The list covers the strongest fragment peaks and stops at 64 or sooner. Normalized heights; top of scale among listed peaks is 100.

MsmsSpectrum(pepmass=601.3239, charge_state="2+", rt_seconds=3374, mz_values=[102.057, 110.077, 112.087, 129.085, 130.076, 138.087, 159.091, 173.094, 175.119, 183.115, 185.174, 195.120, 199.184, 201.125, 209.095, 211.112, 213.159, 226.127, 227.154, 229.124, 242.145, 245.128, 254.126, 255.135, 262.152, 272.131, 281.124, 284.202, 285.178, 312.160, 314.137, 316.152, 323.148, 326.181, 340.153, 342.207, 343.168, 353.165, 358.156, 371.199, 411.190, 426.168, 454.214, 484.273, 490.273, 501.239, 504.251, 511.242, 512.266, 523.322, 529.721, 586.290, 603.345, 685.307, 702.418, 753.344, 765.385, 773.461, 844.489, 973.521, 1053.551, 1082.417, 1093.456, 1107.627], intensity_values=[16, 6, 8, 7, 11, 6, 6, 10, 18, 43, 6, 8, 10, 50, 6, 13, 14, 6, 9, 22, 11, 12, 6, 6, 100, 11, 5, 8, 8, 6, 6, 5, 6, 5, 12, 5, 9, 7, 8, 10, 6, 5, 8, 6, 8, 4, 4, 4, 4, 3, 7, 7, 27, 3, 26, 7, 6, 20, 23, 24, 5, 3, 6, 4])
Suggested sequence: EVEAAVLLDSR
Probability correct: 0.99
Also possible: none
Modifications: none; Calculated monoisotopic mass: 1200.6350 Da; Explained intensity: 50%; Cleavages seen: 7 of 10; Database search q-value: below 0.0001; From protein: 3-oxoacyl-(Acyl-carrier-protein) synthase (Cgl2495, Q8NMS0); Species: Corynebacterium glutamicum; Precursor neutral mass: 1200.633 Da
Assignments:
102.057: a1
112.087: immonium R-NH3
175.119: y1
201.125: a2
213.159: internal VL
245.128: y2-NH3
262.152: y2
316.152: internal LDS
340.153: b3-H2O
358.156: b3
411.190: b4-H2O
603.345: y5
702.418: y6
773.461: y7
844.489: y8
973.521: y9

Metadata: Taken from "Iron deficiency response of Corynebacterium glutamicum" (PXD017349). The sample material stems from Corynebacterium glutamicum ATCC 13032. Sample details: strain: ATCC 13032; genotype: wild type; material: cells; medium: glucose minimal medium; time: late exponential phase; treatment: regular iron; dose: 36 µM iron. The proteins underwent trypsin digestion. Measurements were performed with TripleTOF 6600 as the instrument.